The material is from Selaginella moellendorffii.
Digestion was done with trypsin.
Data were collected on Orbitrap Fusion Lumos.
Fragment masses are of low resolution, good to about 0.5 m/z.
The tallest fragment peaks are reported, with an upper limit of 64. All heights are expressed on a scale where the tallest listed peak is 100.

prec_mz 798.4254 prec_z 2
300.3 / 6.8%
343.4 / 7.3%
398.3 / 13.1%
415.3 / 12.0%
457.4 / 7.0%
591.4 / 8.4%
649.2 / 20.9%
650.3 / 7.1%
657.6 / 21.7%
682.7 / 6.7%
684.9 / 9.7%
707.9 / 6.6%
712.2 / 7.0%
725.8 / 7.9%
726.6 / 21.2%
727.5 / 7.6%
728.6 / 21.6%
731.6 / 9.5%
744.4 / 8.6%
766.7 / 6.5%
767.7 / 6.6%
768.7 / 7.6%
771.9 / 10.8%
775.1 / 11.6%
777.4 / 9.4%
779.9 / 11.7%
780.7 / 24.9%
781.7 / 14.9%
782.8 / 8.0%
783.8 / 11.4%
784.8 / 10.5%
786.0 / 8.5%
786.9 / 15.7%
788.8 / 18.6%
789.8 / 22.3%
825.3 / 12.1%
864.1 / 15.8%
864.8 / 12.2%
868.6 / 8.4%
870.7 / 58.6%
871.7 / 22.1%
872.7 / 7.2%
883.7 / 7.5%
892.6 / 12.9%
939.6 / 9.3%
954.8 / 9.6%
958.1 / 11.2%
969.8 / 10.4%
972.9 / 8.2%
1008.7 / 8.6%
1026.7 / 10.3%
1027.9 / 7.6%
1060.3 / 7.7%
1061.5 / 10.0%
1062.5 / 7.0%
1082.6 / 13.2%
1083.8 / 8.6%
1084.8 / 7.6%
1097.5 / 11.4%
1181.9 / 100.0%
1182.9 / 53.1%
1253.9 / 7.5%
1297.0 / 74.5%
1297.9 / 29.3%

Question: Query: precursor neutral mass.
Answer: The value is 1594.836 Da, the product of (m/z − 1.00728) and 2.

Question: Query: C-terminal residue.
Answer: K (lysine).

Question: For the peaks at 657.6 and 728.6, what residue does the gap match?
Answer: It works out to 71.0, which fits alanine (A) (residue mass 71.0).

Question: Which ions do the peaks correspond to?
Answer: 300.3 -> b2, 343.4 -> y3, 415.3 -> b3, 457.4 -> y4, 649.2 -> y13^2, 657.6 -> y6, 726.6 -> b6, 727.5 -> b6 M+1, 728.6 -> y7, 789.8 -> parent-H2O^2, 868.6 -> b8, 870.7 -> y9, 871.7 -> y9 M+1, 939.6 -> b9, 969.8 -> y10, 1008.7 -> b10-H2O, 1026.7 -> b10, 1181.9 -> y12, 1182.9 -> y12 M+1, 1253.9 -> b12, 1297.0 -> y13, 1297.9 -> y13 M+1

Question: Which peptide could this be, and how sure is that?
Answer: WLDPDVAAASINPVK (confidence 0.99)

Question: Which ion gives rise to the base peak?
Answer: The signal at m/z 1181.9 is annotated y12: the last 12 residues (PDVAAASINPVK), charge 1+.

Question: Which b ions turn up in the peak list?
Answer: b2, b3, b6, b8, b9, b10 and b12.